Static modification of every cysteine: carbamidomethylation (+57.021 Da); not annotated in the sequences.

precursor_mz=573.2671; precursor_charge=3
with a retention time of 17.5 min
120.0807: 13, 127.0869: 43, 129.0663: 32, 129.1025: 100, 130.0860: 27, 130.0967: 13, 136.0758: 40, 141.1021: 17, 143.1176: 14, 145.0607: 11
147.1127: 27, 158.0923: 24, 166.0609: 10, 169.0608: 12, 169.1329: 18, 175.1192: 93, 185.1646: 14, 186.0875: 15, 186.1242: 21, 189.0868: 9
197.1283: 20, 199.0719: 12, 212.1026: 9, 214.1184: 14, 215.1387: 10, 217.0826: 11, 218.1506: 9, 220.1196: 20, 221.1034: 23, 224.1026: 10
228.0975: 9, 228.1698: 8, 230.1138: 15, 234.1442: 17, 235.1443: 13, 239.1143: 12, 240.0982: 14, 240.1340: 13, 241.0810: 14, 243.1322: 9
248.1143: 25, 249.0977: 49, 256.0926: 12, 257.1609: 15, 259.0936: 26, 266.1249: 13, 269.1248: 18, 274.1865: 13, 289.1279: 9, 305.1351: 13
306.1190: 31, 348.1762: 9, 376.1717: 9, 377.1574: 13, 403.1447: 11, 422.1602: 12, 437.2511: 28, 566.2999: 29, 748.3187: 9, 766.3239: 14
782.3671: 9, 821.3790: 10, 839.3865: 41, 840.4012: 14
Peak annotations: none made
Peptide call: no peptide assigned
Measured neutral mass: 1716.779 Da

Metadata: Digest: trypsin. Fragmentation | HCD.